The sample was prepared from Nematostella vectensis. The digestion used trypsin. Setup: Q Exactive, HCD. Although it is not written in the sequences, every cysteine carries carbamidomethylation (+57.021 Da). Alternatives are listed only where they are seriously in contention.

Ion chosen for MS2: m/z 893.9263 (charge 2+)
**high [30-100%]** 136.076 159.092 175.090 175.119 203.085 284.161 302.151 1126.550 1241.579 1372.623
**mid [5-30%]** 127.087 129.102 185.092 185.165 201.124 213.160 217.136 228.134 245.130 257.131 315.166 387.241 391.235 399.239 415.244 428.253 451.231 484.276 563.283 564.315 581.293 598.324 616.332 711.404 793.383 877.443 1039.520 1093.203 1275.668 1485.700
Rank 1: AMVIMN(+0.98)SFVNDIFER
Confidence in the match: high, 99%
Mods: deamidation on N6; Theoretical neutral mass: 1785.8430 Da; Explained intensity: 60%; Cleavages seen: 10 of 14; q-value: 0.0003; Protein match: Histone H2B (NEMVEDRAFT_v1g83818, A7RJL3); Position in protein: 56-70; Protein's organism: Nematostella vectensis; Order not fixed by the main ion series: A1-M2, F8-V9, N10-D11, F13-E14
What each peak is: 175.09 = a2+, 175.12 = y1+, 185.17 = internal-VI-CO, 203.09 = b2+, 213.16 = internal-VI, 217.14 = internal-IM-CO, 245.13 = internal-IM, 302.15 = b3+, 451.23 = y3+, 564.32 = y4+, 793.38 = y6+, 1039.52 = y8+, 1126.55 = y9+, 1241.58 = y10+, 1372.62 = y11+, 1485.70 = y12+